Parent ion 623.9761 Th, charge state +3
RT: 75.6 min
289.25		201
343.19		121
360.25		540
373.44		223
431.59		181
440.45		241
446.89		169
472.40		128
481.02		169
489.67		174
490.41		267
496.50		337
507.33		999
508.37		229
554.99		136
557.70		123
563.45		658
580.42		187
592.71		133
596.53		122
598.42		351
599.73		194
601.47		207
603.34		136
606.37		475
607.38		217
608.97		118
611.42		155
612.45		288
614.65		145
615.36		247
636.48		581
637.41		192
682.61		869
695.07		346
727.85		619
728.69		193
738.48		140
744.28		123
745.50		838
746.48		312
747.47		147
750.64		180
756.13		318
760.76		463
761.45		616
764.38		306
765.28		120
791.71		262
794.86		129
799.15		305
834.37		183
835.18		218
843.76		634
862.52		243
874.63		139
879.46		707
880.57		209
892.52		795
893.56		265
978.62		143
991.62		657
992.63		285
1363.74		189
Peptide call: LAGEGGLFFVDQEFANR - 99%
Modifications: none
Matched intensity: 63%
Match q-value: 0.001
Precursor neutral mass: 1868.906 Da
Order taken from the database: L1-A2, G3-E4, G5-L7, N16-R17
Labelled peaks:
289.25		201 y2
343.19		121 y3-NH3 or a4
360.25		540 y3
373.44		223 b8 2+
431.59		181 ?
440.45		241 y7 2+
446.89		169 b9 2+
472.40		128 ?
481.02		169 ?
489.67		174 y8 2+
490.41		267 ?
496.50		337 b10 2+
507.33		999 y4
508.37		229 y4 isotope
554.99		136 ?
557.70		123 ?
563.45		658 y9 2+
580.42		187 b7-H2O
592.71		133 ?
596.53		122 ?
598.42		351 b7
599.73		194 ?
601.47		207 ?
603.34		136 ?
606.37		475 ?
607.38		217 ?
608.97		118 b12-H2O 2+
611.42		155 ?
612.45		288 ?
614.65		145 ?
615.36		247 ?
636.48		581 y5
637.41		192 y5 isotope
682.61		869 b13 2+
695.07		346 ?
727.85		619 ?
728.69		193 ?
738.48		140 ?
744.28		123 ?
745.50		838 b8
746.48		312 b8 isotope
747.47		147 ?
750.64		180 y13 2+
756.13		318 b14 2+
760.76		463 ?
761.45		616 ?
764.38		306 y6
765.28		120 y6 isotope
791.71		262 b15 2+
794.86		129 ?
799.15		305 ?
834.37		183 ?
835.18		218 ?
843.76		634 y15 2+
862.52		243 ?
874.63		139 ?
879.46		707 y7
880.57		209 y7 isotope
892.52		795 b9
893.56		265 b9 isotope
978.62		143 y8
991.62		657 b10
992.63		285 b10 isotope
1363.74		189 b13

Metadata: Biological source: Clostridioides difficile 050-P50-2011. The study examines how Clostridioides difficile adapts to iron limitation and what role the ferric uptake regulator Fur plays, using transcriptomics, proteomics and metabolomics. Wild type and a fur mutant were grown in minimal medium with low (0.2 µM) or high (15 µM) iron and harvested in exponential phase. Digestion enzyme: trypsin. Fragmentation: CID; instrument: LTQ Orbitrap Elite. The fragment scans are low resolution (about ±0.5 m/z).